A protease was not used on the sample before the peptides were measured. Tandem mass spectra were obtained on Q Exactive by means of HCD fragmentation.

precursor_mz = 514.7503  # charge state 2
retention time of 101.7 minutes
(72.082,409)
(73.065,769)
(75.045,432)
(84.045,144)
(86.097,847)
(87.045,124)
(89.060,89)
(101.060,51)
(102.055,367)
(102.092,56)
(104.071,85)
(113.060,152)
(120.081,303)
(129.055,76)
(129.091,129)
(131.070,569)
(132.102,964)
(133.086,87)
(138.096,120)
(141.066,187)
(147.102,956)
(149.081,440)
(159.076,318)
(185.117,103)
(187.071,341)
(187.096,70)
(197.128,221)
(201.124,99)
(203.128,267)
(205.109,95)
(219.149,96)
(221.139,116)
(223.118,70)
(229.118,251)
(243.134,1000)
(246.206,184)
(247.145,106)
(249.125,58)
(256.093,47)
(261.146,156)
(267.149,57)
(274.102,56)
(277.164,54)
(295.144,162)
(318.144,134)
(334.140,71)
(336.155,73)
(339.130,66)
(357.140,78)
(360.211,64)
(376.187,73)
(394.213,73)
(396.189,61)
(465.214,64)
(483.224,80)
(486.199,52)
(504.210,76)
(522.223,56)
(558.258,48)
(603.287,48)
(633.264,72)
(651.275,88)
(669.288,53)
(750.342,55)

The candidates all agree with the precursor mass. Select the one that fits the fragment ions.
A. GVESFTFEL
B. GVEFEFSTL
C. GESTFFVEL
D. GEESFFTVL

C, that is, GESTFFVEL.

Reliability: very strong, 99%
Assigned peaks: 132.102 -> y1; 261.146 -> y2; 360.211 -> y3; 187.071 -> b2; 274.102 -> b3; 522.223 -> b5; 669.288 -> b6; 243.134 -> y2-H2O; 256.093 -> b3-H2O; 357.140 -> b4-H2O; 504.210 -> b5-H2O; 651.275 -> b6-H2O; 750.342 -> b7-H2O; 159.076 -> a2; 318.144 -> internal-STF-H2O; 336.155 -> internal-STF; 376.187 -> internal-FVE; 394.213 -> internal-FFV; 396.189 -> internal-TFF; 483.224 -> internal-STFF; 72.082 -> imm V; 84.045 -> imm E-H2O; 86.097 -> imm L/I; 102.055 -> imm E; 120.081 -> imm F